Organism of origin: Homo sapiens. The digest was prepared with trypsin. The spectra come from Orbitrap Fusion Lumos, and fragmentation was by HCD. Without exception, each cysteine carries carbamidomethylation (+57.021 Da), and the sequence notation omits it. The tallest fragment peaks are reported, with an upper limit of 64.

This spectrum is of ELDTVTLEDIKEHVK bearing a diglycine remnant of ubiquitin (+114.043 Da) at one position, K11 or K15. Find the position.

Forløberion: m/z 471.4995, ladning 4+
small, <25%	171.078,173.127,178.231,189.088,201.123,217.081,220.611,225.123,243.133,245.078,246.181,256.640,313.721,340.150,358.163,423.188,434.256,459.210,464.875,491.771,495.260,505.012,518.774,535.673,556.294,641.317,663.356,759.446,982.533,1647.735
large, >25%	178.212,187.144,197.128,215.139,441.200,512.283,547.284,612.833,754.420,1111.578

Checked against y2 at 246.181, y4++ at 256.640 and y4 at 512.283: K11 fits, no fit for K15. The modification is assigned to K11: ELDTVTLEDIK[GG]EHVK.

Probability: 99%
Assignments: 173.127 int TV-CO, 189.088 int DT-CO, 201.123 int TV, 215.139 a2, 217.081 int DT, 225.123 b2-H2O, 243.133 b2, 245.078 int ED, 246.181 y2, 256.640 y4++, 340.150 b3-H2O, 358.163 b3, 434.256 y6++, 441.200 b4-H2O, 459.210 b4, 491.771 y7++, 495.260 y4-NH3, 512.283 y4, 547.284 y8-H2O++, 556.294 y8++, 612.833 y9++, 641.317 b6-H2O, 663.356 y10++, 754.420 y5, 982.533 y7, 1111.578 y8